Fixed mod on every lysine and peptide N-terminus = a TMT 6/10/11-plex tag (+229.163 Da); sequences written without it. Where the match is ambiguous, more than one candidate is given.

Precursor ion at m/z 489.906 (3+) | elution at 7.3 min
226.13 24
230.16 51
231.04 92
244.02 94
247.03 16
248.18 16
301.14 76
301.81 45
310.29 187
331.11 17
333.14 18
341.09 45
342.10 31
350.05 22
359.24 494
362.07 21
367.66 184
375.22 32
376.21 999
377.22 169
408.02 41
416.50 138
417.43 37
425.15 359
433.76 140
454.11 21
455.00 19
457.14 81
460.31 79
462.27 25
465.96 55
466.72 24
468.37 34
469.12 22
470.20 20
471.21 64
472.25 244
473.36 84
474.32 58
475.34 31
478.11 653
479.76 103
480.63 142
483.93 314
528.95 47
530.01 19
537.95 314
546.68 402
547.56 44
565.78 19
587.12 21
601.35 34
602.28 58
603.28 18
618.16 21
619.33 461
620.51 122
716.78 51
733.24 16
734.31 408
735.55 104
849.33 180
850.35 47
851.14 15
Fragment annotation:
ion	m/z
y1+ +K	376.21
y3+ +QD	619.33
b7++	546.68
b7-H2O++	537.95
a2+	460.31
y3++ or b3++	310.29
y4++ or b4++	367.66
y5++ or b5++	425.15
b6-H2O++ or b6-NH3++	480.63
b4+ or y4+	734.31
b5+ or y5+	849.33
precursor-H2O+++	483.93
y1+ 13C	377.22
y3+ 13C	620.51
Potential peptides:
1. EEMDDQDK, probability 95%
Chemical formula: C54[13C]8H100N12[15N]2O24S; Intensity explained: 55%; Backbone bonds with an ion: 2 of 7; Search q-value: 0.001

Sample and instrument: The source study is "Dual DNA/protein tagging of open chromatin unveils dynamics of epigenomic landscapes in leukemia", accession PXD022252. Derived from Homo sapiens. Experimental condition: material: nuclear lysate; extract: streptavidin enrichment of biotin-tagged chromatin proteins. enzyme=trypsin. MS/MS on LTQ Orbitrap, fragmentation by CID. Low-resolution MS/MS; allow 0.5 m/z on fragment masses.